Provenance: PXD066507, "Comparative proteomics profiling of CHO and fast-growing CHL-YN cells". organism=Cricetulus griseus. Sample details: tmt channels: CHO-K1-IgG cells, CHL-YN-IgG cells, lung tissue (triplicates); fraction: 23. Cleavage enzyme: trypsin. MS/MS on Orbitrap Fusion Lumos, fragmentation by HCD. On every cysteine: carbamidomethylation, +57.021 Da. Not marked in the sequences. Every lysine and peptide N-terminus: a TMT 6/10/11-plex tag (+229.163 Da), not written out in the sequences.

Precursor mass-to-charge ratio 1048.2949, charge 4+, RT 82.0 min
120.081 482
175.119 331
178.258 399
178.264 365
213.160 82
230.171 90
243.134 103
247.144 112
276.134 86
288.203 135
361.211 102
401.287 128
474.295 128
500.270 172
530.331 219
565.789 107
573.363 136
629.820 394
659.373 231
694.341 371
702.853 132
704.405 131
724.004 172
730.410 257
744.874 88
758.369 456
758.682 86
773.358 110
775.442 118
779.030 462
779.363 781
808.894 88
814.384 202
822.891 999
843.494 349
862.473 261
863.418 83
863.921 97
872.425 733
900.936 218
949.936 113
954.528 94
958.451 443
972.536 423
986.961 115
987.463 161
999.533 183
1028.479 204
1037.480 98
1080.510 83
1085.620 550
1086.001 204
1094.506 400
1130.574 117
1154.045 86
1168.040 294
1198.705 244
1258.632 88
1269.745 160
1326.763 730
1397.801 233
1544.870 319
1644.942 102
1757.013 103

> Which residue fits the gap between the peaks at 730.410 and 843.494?
Delta = 113.084; match: leucine or isoleucine (L/I) (residue mass 113.084).

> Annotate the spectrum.
175.119 (y1 +R), 288.203 (y2 +L), 401.287 (y3 +L), 530.331 (y4 +E), 659.373 (y5 +E), 730.410 (y6 +A), 843.494 (y7 +L), 972.536 (y8 +E), 1085.620 (y9 +L), 1198.705 (y10 +L), 1269.745 (y11 +A), 1326.763 (y12 +G), 1397.801 (y13 +A), 1544.870 (y14 +F), 1757.013 (y16 +LV), 361.211 (b1 +M), 474.295 (b2 +I), 573.363 (b3 +V), 704.405 (b4 +M), 775.442 (b5 +A), 862.473 (b6 +S), 999.533 (b7 +H), 500.270 (b7(2+)), 1130.574 (b8 +M), 565.789 (b8(2+)), 1258.632 (b9 +Q), 629.820 (b9(2+)), 694.341 (b10(2+) +E), 758.369 (b11(2+) +Q), 822.891 (b12(2+) +E), 872.425 (b13(2+) +V), 900.936 (b14(2+) +G), 958.451 (b15(2+) +D), 986.961 (b16(2+) +G), 1037.480 (b17(2+) +T), 1094.506 (b18(2+) +N), 1168.040 (b19(2+) +F), 954.528 (y8-H2O), 814.384 (b12-NH3(2+)), 863.418 (b13-H2O(2+)), 863.921 (b13-NH3(2+)), 949.936 (b15-NH3(2+)), 1028.479 (b17-H2O(2+)), 1086.001 (b18-NH3(2+)), 213.160 (int. IV), 243.134 (int. LE), 247.144 (int. FV), 276.134 (int. FAG), 120.081 (imm(F)), 230.171 (cleaved tag), 987.463 (b16(2+) M+1)

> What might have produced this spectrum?
1. MIVMASHMQEQEVGDGTNFVLVFAGALLELAEELLR | almost certain, 99%

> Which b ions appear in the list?
b1, b2, b3, b4, b5, b6, b7, b8, b9, b10, b11, b12, b13, b14, b15, b16, b17, b18 and b19.

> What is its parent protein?
T-complex protein 1 subunit theta (Cct8, A0A8C2QC84), residues 85 to 120; the same sequence is also encoded elsewhere (other genes: 1).

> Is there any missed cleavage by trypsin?
No missed cleavages.

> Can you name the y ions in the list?
y1, y2, y3, y4, y5, y6, y7, y8, y9, y10, y11, y12, y13, y14 and y16.